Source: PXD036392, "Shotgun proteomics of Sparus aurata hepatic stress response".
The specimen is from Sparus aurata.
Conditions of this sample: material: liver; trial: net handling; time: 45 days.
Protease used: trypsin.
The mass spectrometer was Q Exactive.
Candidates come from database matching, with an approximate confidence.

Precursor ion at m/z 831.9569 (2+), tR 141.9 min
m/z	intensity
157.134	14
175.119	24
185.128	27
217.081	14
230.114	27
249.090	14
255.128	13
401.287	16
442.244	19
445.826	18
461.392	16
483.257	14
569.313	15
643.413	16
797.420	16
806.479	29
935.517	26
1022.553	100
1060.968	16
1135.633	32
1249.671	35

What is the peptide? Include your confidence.
IATQNLSEYLELLR - 99%

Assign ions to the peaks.
1022.55 y8
1249.67 y10
1135.63 y9
806.48 y6
185.13 b2
230.11 internal-TQ
935.52 y7
175.12 y1
643.41 y5
401.29 y3
157.13 a2
217.08 internal-SE

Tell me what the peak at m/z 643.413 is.
At m/z 643.413: y5, corresponding to the last 5 residues (LELLR), charge 1+.

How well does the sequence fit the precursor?
The calculated value is m/z 831.9567, and the resulting error is +0.2 ppm.

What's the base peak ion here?
Ion y8 is the peak at m/z 1022.553: the last 8 residues (SEYLELLR), charge 1+.